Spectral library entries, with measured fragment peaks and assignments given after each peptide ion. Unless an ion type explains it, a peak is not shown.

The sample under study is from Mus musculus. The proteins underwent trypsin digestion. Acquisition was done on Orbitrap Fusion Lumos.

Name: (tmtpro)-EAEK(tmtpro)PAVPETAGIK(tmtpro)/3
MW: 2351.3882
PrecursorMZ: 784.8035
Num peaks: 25
305.214 27 cleaved tag
328.150 5 internal PET
434.258 23 b1
451.320 59 y1
505.295 8 b2
564.403 15 y2
582.348 9 b5²⁺
621.426 38 y3
633.390 5 internal AEK(tmtpro)
634.337 19 b3
692.463 18 y4
793.510 24 y5
866.494 5 b11²⁺
922.552 6 y6
1001.590 6 y7-H2O
1019.606 100 y7
1066.641 44 b4
1118.667 8 y8
1206.735 18 a6
1234.730 78 b6
1286.763 20 y10
1305.802 34 a7
1333.797 85 b7
1559.894 7 b9
1788.997 6 b12
Reliability: 99%

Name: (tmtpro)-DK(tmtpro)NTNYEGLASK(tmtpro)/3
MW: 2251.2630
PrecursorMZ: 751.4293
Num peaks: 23
305.213 46 cleaved tag
420.241 36 b1
451.318 40 y1
483.795 21 b3²⁺
534.319 10 b4²⁺
538.350 100 y2
582.832 12 b5-NH3²⁺
609.387 99 y3
722.471 24 y4
757.397 13 b8-NH3²⁺
779.492 58 y5
908.528 32 y6
917.016 17 y11²⁺
1071.597 25 y7
1181.673 38 b5
1185.635 13 y8
1316.746 24 a6
1344.735 50 b6
1473.778 66 b7
1530.801 96 b8
1615.888 26 a9
1643.882 46 b9
1714.920 20 b10
Reliability: 99%

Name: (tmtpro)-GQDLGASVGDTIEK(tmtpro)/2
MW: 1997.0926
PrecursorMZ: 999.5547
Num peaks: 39
305.213 33 cleaved tag
334.241 4 a1
362.235 22 b1
451.319 68 y1
462.298 8 a2
490.294 17 b2
562.353 6 y2-H2O
580.361 41 y2
605.320 100 b3
690.408 7 a4
693.446 14 y3
718.405 36 b4
775.426 31 b5
794.493 43 y4
818.469 12 a6
846.462 45 b6
905.500 6 a7
909.521 9 y5
915.486 17 b7-H2O
933.496 36 b7
966.542 43 y6
990.546 5 prec-H2O²⁺
991.044 14 prec-NH3²⁺
1004.568 8 a8
1014.556 16 b8-H2O
1032.562 20 b8
1065.609 19 y7
1089.582 8 b9
1152.640 22 y8
1204.613 41 b10
1223.681 7 y9
1277.660 4 a11
1280.703 18 y10
1287.649 7 b11-H2O
1305.659 16 b11
1393.784 14 y11
1400.730 4 b12-H2O
1418.740 11 b12
1547.791 11 b13
Reliability: 99%

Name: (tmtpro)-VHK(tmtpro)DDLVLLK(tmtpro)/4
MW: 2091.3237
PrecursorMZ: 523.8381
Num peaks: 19
110.071 7 H immonium
305.214 6 cleaved tag
376.287 1 a1
404.282 8 b1
451.319 31 y1
487.325 2 b3²⁺
541.341 5 b2
564.403 21 y2
663.363 2 internal K(tmtpro)DD
677.486 13 y3
776.555 2 y4
973.643 3 b3
1088.668 9 b4
1185.686 1 b5-H2O
1203.695 100 b5
1288.785 13 a6
1316.780 30 b6
1387.852 5 a7
1415.847 10 b7
Reliability: 99%

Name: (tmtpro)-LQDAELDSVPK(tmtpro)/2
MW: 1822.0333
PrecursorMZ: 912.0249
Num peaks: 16
305.214 42 cleaved tag
390.304 13 a1
418.299 28 b1
451.320 80 y1
546.357 11 b2
548.373 100 y2
647.440 7 y3
661.383 26 b3
732.420 10 b4
734.474 7 y4
861.466 13 b5
903.518 7 prec-NH3²⁺
974.541 7 b6
1089.575 19 b7
1176.611 11 b8
1257.664 6 b9-H2O
Reliability: 99%

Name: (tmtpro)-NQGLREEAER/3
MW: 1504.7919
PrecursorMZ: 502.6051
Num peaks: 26
112.087 10 R-NH3 immonium
158.092 18 y1-NH3
175.119 100 y1
287.135 5 y2-NH3
304.161 6 y2
305.214 9 cleaved tag
358.171 4 y3-NH3
375.198 35 y3
419.257 24 b1
486.231 8 y4-H2O
504.241 27 y4
547.315 5 b2
604.336 27 b3
615.272 12 y5-H2O
633.283 41 y5
717.415 7 b4
772.357 35 y6-NH3
873.515 6 b5
885.440 12 y7-NH3
942.462 38 y8-NH3
959.489 5 y8
1070.517 14 y9-NH3
1087.548 5 y9
1103.611 10 a7
1131.607 31 b7
1202.643 17 b8
Reliability: 99%